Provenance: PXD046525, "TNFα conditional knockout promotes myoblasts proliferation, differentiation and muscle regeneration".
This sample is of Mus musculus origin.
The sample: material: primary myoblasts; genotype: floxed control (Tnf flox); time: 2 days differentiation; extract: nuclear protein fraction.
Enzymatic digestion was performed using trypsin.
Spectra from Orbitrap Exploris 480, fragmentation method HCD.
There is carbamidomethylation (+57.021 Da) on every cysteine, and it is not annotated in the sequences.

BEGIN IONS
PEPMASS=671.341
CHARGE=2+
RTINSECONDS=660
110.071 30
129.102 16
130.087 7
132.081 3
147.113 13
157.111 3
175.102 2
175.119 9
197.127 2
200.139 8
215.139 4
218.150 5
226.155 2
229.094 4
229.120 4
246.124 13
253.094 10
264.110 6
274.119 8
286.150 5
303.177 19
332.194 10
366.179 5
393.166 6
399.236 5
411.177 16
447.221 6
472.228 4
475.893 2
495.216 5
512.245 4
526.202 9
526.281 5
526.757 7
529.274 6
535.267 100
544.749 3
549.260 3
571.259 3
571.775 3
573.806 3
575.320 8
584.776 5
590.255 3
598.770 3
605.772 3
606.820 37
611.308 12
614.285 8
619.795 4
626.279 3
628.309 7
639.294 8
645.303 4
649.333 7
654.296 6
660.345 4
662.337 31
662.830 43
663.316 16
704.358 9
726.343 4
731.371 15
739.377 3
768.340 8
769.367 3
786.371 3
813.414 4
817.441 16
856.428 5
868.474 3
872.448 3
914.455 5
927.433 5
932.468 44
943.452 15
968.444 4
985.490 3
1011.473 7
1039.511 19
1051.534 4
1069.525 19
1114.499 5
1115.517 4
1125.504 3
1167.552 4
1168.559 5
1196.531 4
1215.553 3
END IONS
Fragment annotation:
  175.119 y1+ +R
  303.177 y2+ +Q
  529.274 y4+ +PE
  731.371 y6+ +TT
  943.452 y8+ +PD
  472.228 y8++
  606.820 y10++ +LR
  399.236 b3+ +ELR
  611.308 b5+ +PD
  813.414 b7+ +TT
  1039.511 b9+ +PE
  1167.552 b10+ +Q
  157.111 y1-H2O+
  286.150 y2-NH3+
  512.245 y4-NH3+
  447.221 b8-NH3++
  215.139 a2+
  662.337 precursor-H2O++
  662.830 precursor-NH3++
  1168.559 b10+ isotope
Plausible peptides: {"ELRPDTTPEQR": "confident"}
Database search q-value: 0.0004
Protein: Microtubule-associated protein (Map4, A0A0G2JFH2)
Position in protein: 347-357
Neutral mass: 1340.667 Da
Residues whose order the peaks leave open: L2-R3, P4-D5, P8-E9
Probably mixed in: SWHDIEKDNAK/2 at m/z 671.82, with y1+ 147.113, y2+ 218.150, b2+ 274.119, y3+ 332.194, b3+ 411.177, b4+ 526.202, y5+ 575.320, b5+ 639.294, y6+ 704.358, y7+ 817.441, y8+ 932.468, y9+ 1069.525, b9+ 1125.504, b10+ 1196.531